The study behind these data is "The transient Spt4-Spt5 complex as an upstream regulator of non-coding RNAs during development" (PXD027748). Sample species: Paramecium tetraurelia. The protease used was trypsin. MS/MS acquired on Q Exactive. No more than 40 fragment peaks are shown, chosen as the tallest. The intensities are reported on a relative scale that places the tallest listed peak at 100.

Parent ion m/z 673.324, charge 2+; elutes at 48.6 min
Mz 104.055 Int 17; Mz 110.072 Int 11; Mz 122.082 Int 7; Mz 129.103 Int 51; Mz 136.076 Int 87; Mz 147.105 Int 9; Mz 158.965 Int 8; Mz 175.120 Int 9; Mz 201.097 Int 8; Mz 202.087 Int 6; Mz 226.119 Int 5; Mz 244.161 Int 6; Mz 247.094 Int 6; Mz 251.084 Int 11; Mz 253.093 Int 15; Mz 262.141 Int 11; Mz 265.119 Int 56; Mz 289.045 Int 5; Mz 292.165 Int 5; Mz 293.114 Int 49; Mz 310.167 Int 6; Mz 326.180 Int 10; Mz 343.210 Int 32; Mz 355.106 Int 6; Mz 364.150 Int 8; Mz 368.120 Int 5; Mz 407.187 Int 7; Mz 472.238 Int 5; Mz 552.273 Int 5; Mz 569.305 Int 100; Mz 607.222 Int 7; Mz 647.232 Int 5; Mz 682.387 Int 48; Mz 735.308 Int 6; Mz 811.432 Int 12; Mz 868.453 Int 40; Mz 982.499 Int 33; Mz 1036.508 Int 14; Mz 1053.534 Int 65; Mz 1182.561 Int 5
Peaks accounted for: 175.120 -> y1 +R | 343.210 -> y3 +PA | 569.305 -> y5 +PE | 682.387 -> y6 +L | 811.432 -> y7 +E | 868.453 -> y8 +G | 982.499 -> y9 +N | 1053.534 -> y10 +A | 293.114 -> b2 +YE | 364.150 -> b3 +A | 326.180 -> y3-NH3 | 552.273 -> y5-NH3 | 1036.508 -> y10-NH3 | 647.232 -> b6-NH3 | 265.119 -> a2 | 136.076 -> imm. Y
Possible sequences:
1) YEANGELPEPAR - 99%
Mods: none
Elemental formula: C58H88N16O21
Monoisotopic mass: 1344.6310 Da
Bonds covered: 8 of 11
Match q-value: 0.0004
Protein: Adenosylhomocysteinase (GSPATT00004317001, A0BCF6)
Species: Paramecium tetraurelia
Order taken from the database: Y1-E2, P8-E9, P10-A11